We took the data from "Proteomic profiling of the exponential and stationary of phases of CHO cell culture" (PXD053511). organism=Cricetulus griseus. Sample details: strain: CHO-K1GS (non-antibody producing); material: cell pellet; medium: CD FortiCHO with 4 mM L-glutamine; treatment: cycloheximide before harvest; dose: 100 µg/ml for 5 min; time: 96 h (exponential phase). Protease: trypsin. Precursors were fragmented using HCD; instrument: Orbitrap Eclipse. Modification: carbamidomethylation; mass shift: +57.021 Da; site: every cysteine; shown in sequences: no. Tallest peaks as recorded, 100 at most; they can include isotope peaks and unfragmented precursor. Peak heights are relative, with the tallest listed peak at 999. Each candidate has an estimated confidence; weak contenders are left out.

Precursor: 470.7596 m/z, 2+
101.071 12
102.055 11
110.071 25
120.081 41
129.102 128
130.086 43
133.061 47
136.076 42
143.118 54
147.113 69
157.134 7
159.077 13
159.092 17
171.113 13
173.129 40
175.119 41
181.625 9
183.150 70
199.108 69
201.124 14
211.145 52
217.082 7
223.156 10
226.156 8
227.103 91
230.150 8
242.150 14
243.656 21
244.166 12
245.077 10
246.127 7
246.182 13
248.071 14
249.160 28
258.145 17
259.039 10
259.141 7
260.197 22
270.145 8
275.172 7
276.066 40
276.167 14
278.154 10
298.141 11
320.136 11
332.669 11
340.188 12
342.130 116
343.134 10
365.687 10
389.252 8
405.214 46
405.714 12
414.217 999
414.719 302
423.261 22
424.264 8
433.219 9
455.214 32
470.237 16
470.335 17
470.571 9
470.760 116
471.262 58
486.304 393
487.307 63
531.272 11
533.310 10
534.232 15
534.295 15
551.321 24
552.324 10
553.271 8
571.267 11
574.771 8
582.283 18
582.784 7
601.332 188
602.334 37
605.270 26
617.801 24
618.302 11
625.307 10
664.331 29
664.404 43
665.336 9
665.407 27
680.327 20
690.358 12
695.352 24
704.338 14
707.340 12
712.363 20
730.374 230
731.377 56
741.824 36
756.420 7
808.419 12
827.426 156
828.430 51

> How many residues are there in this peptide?
The peptide has 8 residues.

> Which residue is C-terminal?
Arginine, symbol R.

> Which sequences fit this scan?
LPEDPITR
Confidence in the match: 0.99

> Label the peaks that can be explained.
* 102.055 = imm. E
* 175.119 = y_1
* 183.150 = a_2
* 199.108 = internal PE-28
* 211.145 = b_2
* 217.082 = internal ED-28
* 227.103 = internal PE
* 243.656 = y_4(2+)
* 245.077 = internal ED
* 259.141 = y_2-17
* 276.167 = y_2
* 340.188 = b_3
* 342.130 = internal PED
* 343.134 = internal PED+i
* 365.687 = y_6(2+)
* 389.252 = y_3
* 405.214 = y_7-18(2+)
* 405.714 = y_7-18(2+)+i
* 414.217 = y_7(2+)
* 414.719 = y_7(2+)+i
* 455.214 = b_4
* 470.760 = precursor(2+)
* 471.262 = precursor(2+)+i
* 486.304 = y_4
* 487.307 = y_4+i
* 601.332 = y_5
* 602.334 = y_5+i
* 712.363 = y_6-18
* 730.374 = y_6
* 731.377 = y_6+i
* 827.426 = y_7
* 828.430 = y_7+i